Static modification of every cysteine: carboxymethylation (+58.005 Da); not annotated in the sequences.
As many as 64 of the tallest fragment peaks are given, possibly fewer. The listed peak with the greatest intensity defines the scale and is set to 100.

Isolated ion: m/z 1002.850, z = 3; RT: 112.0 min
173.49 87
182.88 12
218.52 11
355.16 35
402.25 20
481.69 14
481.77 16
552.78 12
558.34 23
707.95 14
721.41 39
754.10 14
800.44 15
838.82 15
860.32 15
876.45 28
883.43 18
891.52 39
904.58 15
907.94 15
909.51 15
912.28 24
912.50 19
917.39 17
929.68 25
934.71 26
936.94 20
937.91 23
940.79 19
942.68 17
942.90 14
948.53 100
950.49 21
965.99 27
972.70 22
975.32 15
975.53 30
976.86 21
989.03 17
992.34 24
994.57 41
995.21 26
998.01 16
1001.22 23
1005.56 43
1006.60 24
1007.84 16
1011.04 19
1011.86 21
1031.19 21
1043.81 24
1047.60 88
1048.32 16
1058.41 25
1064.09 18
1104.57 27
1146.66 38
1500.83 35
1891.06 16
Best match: LM(ox)EPIYLVEIQCPEQVVGGIYGVLNR
Confidence: 0.90
Modified residues: oxidation on M2; Formula: C135H216N32O41S2; Calculated mass: 3005.5242 Da; Protein match: Elongation factor 2 (Eef2, P58252); Protein positions: 740-765; Species: Mus musculus; Residues whose order the peaks leave open: L1-L7, I10-C12, P13-Q15, G19-I20, G22-V23, L24-R26
Ion assignments:
173.49 87 ?
182.88 12 ?
218.52 11 ?
355.16 35 internal PEQ
402.25 20 y3
481.69 14 ?
481.77 16 ?
552.78 12 ?
558.34 23 y5
707.95 14 ?
721.41 39 y6
754.10 14 ?
800.44 15 ?
838.82 15 ?
860.32 15 ?
876.45 28 b7
883.43 18 ?
891.52 39 y8
904.58 15 ?
907.94 15 ?
909.51 15 ?
912.28 24 ?
912.50 19 ?
917.39 17 ?
929.68 25 ?
934.71 26 ?
936.94 20 ?
937.91 23 ?
940.79 19 ?
942.68 17 ?
942.90 14 ?
948.53 100 y9
950.49 21 ?
965.99 27 ?
972.70 22 ?
975.32 15 ?
975.53 30 b8
976.86 21 ?
989.03 17 ?
992.34 24 ?
994.57 41 ?
995.21 26 ?
998.01 16 ?
1001.22 23 ?
1005.56 43 ?
1006.60 24 ?
1007.84 16 ?
1011.04 19 ?
1011.86 21 ?
1031.19 21 ?
1043.81 24 ?
1047.60 88 y10
1048.32 16 ?
1058.41 25 ?
1064.09 18 ?
1104.57 27 b9
1146.66 38 y11
1500.83 35 y14
1891.06 16 ?

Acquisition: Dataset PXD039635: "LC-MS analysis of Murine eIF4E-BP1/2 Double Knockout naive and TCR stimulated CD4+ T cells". Organism: Mus musculus. Conditions of this sample: material: CD4+ T cells. Proteins were cut into peptides with trypsin. The mass spectrometer was Orbitrap Fusion.